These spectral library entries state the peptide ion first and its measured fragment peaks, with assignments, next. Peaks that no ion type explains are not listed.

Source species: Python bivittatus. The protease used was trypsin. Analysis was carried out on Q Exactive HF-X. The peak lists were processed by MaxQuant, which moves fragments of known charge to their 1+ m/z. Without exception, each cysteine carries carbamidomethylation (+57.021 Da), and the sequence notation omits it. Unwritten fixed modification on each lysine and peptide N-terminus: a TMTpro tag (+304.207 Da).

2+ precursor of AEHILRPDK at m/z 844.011
305.2142(1.7) whole tag
376.2514(1.6) b1
451.3199(4.6) y1
505.2939(1.6) b2
642.3531(1.9) b3
663.3996(2.7) y3
755.4360(1.8) b4
835.0052(1.6) precursor-18^2
868.5195(1.3) b5
932.5849(1.1) y5
1024.6211(1.5) b6
1182.7277(4.8) y7
1236.7014(15.9) b8
1311.7740(1.4) y8
1687.0127(100.0) precursor
Probability correct: 0.99

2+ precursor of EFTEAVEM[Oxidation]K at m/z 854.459
305.2143(18.3) whole tag
406.2622(8.7) a1
434.2569(45.7) b1
451.3199(25.6) y1
534.3571(27.7) y2-64
553.3308(8.4) a2
581.3257(18.3) b2
598.3553(11.2) y2
654.3773(3.7) a3
663.3998(28.3) y3-64
682.3734(15.1) b3
709.3873(2.6) y3-18
727.3979(14.4) y3
762.4677(17.8) y4-64
783.4252(7.0) a4
793.4042(4.3) b4-18
811.4158(39.8) b4
826.4675(7.7) y4
833.5054(19.2) y5-64
882.4529(54.3) b5
897.5031(8.2) y5
953.5262(11.6) a6
962.5480(9.4) y6-64
981.5211(49.6) b6
1026.5463(2.6) y6
1063.5958(11.4) y7-64
1082.5677(5.5) a7
1110.5634(43.3) b7
1127.5946(4.9) y7
1193.6000(12.2) b8-64
1210.6638(15.5) y8-64
1257.5988(4.7) b8
1274.6663(3.3) y8
1707.9113(100.0) precursor
Probability correct: 0.99